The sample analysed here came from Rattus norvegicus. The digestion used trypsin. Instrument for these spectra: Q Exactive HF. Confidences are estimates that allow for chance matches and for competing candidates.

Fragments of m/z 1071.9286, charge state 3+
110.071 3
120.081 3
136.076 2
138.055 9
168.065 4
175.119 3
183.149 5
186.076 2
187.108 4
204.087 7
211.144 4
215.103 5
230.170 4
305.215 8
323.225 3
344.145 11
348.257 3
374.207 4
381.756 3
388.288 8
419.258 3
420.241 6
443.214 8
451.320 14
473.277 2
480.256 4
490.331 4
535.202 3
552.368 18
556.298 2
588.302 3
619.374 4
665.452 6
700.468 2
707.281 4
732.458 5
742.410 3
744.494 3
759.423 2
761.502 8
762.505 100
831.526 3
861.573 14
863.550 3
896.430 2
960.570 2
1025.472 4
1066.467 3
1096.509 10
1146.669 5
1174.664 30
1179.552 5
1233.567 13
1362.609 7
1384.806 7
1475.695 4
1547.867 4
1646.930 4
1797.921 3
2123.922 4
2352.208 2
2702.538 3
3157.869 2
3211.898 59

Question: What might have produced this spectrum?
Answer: DVEVLEGK[+304.2071]PIYVDC[+57.0215]FGNLVPLTK[+304.2071]
Probability correct: 99%

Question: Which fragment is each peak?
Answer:
451.32  y1
552.37  y2
665.45  y3
762.51  y4
381.76  y4++
861.57  y5
215.10  b2
344.15  b3
443.21  b4
556.30  b5
1174.66  b8
1384.81  b10
1547.87  b11
1646.93  b12
744.49  y4-H2O
187.11  a2
1146.67  a8
183.15  int. PI-CO
211.14  int. PI
374.21  int. PIY
473.28  int. PIYV
490.33  int. GK[+304.2071]
588.30  int. PIYVD
619.37  int. EGK[+304.2071]
700.47  int. GK[+304.2071]PI
732.46  int. LEGK[+304.2071]
120.08  immonium F
136.08  immonium Y
305.22  whole tag

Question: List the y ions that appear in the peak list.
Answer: y1, y2, y3, y4 and y5.

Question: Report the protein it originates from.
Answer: Ankyrin 2 (Ank2, F1M5N3), residues 1335 to 1357 (shared; other genes: 1).

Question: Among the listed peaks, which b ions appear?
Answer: b2, b3, b4, b5, b8, b10, b11 and b12.